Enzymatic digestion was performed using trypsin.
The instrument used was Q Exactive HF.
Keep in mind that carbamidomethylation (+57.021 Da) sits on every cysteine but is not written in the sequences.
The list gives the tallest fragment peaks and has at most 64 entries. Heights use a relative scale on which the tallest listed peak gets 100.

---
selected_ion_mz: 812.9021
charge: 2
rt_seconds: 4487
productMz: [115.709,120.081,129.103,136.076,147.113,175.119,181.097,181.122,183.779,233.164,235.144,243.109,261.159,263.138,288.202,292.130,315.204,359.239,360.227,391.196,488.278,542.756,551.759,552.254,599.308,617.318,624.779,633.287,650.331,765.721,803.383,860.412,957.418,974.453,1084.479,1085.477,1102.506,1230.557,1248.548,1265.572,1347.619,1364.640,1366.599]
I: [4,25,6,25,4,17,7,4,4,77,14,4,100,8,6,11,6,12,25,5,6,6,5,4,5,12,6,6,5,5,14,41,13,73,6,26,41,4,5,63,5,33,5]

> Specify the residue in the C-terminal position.
R (arginine).

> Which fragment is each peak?
120.081 -> F immonium, 136.076 -> Y immonium, 175.119 -> y1, 233.164 -> a2, 235.144 -> int. VY-CO, 243.109 -> int. QN, 261.159 -> b2, 263.138 -> int. VY, 288.202 -> y2, 292.130 -> int. YQ, 359.239 -> y3, 360.227 -> b3, 391.196 -> int. VYQ, 488.278 -> y4, 542.756 -> y10-H2O 2+, 551.759 -> y10 2+, 599.308 -> y5-H2O, 617.318 -> y5, 624.779 -> y11-NH3 2+, 633.287 -> y11 2+, 803.383 -> y7, 860.412 -> y8, 957.418 -> y9-NH3, 974.453 -> y9, 1085.477 -> y10-NH3, 1102.506 -> y10, 1248.548 -> b11-H2O, 1265.572 -> y11, 1347.619 -> y12-NH3, 1364.640 -> y12

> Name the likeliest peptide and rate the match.
FIVYQNGGEEEAIR
Estimated confidence: 99%

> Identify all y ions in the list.
y1, y2, y3, y4, y5, y7, y8, y9, y10, y11 and y12.

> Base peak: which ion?
The annotation at m/z 261.159 is b2, which stands for the first 2 residues (FI), charge 1+.

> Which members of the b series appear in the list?
b2 and b3.